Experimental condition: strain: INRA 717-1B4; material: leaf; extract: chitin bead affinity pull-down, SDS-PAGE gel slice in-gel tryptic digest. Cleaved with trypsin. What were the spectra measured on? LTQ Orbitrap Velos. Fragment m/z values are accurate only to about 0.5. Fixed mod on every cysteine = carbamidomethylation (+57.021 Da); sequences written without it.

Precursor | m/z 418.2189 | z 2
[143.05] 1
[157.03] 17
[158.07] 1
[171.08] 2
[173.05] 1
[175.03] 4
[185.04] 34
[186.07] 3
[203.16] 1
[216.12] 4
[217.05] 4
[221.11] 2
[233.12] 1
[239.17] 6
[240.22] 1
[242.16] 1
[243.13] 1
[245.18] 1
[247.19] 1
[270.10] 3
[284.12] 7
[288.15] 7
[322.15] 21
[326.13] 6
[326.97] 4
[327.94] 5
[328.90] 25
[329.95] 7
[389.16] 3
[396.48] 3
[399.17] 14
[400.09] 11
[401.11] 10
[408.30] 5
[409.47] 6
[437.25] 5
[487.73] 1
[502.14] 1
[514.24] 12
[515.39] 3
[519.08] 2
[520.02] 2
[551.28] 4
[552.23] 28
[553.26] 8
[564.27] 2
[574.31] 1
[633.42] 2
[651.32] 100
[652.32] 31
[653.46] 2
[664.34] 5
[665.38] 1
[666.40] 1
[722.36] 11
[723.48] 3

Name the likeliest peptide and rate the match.
* IGLDS[Formyl]FR - 90%

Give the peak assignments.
{"y1": 175.03, "y2": 322.15, "y3": 437.25, "y4": 552.23, "y6": 722.36, "b2": 171.08, "b3": 284.12, "b4": 399.17, "b5": 514.24, "y1-H2O": 157.03, "b5 isotope": 515.39, "y4 isotope": 553.26, "y6 isotope": 723.48}

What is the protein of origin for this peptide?
Glycoside hydrolase (POPTR_001G227300, A0A2K2C245, Populus trichocarpa), residues 105 to 111; the same sequence is also encoded elsewhere (other genes: 9).

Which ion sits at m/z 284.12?
Identity of m/z 284.12: b3 - the first 3 residues (IGL), charge 1+.

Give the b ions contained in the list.
b2, b3, b4 and b5.